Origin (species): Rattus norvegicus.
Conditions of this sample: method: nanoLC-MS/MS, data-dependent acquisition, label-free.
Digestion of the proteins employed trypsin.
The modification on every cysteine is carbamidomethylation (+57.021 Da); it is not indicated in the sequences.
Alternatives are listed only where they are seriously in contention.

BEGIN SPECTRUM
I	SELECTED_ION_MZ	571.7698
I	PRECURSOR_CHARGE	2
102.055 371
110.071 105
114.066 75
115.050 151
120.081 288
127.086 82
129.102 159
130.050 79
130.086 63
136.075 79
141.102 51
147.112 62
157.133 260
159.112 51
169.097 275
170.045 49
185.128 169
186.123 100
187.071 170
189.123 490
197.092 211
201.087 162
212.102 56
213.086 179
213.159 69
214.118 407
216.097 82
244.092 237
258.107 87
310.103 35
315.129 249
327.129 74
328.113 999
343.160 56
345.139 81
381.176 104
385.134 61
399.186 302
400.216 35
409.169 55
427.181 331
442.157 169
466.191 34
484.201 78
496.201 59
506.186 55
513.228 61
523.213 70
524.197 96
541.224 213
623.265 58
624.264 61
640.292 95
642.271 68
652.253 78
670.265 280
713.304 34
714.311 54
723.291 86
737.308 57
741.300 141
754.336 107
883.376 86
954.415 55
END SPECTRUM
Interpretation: VNPDDVGGEALG
Match confidence: 0.99
Other possibilities: -
Modified residues: none; Elemental formula: C47H75N13O20; Calculated mass: 1141.5251 Da; Error: -0.1 ppm; Share of listed intensity explained: 53%; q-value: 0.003; Residues whose order the peaks leave open: V1-N2, P3-D5, L11-G12
Peak labels: 328.113 int PDD, 189.123 y2, 214.118 b2, 102.055 immonium E, 427.181 int PDDV, 315.129 int GGEA, 244.092 int GGE, 541.224 b5, 197.092 b2-NH3, 442.157 int NPDD, 754.336 b8, 186.123 a2, 524.197 b5-NH3, 640.292 b6, 258.107 int GEA, 883.376 b9, 484.201 int PDDVG, 327.129 int NPD, 523.213 b5-H2O, 513.228 a5, 623.265 b6-NH3, 737.308 b8-NH3, 343.160 int VGGE, 954.415 b10, 409.169 b4-NH3